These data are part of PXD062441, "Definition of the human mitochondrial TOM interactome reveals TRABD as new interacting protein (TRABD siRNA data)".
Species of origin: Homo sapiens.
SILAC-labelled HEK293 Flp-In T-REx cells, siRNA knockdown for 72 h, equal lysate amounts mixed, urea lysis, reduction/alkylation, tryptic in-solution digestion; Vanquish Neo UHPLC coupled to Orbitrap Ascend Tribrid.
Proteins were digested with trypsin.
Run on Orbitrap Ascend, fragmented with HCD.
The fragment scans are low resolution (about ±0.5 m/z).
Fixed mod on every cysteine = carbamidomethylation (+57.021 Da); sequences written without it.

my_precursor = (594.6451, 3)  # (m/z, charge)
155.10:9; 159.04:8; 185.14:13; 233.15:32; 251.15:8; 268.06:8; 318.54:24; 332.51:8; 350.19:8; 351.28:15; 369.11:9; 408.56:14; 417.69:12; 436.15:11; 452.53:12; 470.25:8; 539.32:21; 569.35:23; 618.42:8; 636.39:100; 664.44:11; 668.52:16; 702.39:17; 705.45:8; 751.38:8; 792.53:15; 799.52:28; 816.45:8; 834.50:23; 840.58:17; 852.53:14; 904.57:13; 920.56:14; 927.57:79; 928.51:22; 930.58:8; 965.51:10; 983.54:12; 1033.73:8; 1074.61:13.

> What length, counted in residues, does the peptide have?
Peptide length = 17 residues.

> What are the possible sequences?
HIVLSGGSTMYPGLPSR[+10.0083] (prob. 99%)

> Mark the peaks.
185.14 y1, 233.15 b2-H2O, 251.15 b2, 350.19 b3, 351.28 y3-H2O, 369.11 y3, 539.32 y5, 618.42 y6-H2O, 636.39 y6, 664.44 b7, 751.38 b8, 799.52 y7 or b16++, 834.50 b9-H2O, 852.53 b9, 930.58 y8, 965.51 b10-H2O, 983.54 b10

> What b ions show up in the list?
b2, b3, b7, b8, b9 and b10.